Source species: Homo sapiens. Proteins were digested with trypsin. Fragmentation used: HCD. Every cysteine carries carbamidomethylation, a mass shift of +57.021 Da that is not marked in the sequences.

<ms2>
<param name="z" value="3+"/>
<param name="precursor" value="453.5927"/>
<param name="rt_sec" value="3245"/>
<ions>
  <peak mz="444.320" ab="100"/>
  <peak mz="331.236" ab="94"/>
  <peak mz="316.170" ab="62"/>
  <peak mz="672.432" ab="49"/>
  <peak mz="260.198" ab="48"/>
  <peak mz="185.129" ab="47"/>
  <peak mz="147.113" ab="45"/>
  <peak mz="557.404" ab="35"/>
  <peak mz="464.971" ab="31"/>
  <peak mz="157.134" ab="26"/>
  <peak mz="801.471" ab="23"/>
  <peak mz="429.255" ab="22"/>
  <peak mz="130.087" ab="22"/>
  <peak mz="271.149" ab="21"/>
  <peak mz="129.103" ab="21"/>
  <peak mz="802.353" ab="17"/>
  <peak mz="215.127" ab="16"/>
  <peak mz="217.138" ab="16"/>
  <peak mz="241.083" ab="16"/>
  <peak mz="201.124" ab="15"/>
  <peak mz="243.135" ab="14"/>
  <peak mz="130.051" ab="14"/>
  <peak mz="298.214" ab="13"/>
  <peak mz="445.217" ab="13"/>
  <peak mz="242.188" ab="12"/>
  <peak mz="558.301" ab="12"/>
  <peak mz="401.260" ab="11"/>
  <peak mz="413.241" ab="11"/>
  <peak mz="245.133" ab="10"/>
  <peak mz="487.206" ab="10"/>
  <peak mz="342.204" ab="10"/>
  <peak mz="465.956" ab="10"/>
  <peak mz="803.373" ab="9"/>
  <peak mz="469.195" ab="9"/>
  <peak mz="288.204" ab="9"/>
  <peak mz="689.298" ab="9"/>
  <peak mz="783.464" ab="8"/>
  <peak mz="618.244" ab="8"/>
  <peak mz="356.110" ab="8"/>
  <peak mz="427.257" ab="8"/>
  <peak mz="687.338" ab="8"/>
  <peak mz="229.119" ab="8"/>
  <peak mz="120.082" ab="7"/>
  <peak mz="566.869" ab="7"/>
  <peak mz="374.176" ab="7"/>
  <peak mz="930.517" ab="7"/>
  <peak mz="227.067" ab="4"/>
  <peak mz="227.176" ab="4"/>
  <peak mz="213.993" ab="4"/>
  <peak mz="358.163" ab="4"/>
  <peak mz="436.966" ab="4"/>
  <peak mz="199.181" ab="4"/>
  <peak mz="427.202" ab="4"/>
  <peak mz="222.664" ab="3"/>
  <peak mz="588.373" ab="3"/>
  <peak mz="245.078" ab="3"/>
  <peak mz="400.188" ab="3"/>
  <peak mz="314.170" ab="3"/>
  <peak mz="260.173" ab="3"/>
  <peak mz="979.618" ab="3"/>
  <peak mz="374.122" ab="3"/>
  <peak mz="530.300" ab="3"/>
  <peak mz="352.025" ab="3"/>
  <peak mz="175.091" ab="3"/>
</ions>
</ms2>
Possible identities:
  LAMLEEDLLALK [99%]
PTMs: none
Monoisotopic mass: 1357.7527 Da
Matched intensity: 78%
Bonds covered: 10 of 11
Source protein: 3-hydroxyisobutyryl-CoA hydrolase, mitochondrial (HIBCH, Q6NVY1)
Residues: 222-233
Order not shown by the fragments: L1-A2
Marked peaks: 444.320 y4, 331.236 y3, 316.170 b3, 672.432 y6, 260.198 y2, 185.129 b2, 147.113 y1, 557.404 y5, 157.134 a2, 801.471 y7, 429.255 b4, 130.087 y1-NH3, 129.103 y1-H2O, 217.138 int ML-CO, 201.124 int DL-CO, 243.135 int LE, 298.214 int LLA, 445.217 int AMLE, 242.188 y2-H2O, 558.301 b5, 401.260 a4, 413.241 int DLLA, 245.133 int ML, 487.206 int LEED, 342.204 int DLL, 783.464 y7-H2O, 356.110 int EED-H2O, 687.338 b6, 229.119 int DL, 374.176 int MLE, 930.517 y8, 227.067 int ED-H2O, 227.176 int LL, 358.163 int EDL, 199.181 int LL-CO, 222.664 y4++, 245.078 int ED, 374.122 int EED, 530.300 a5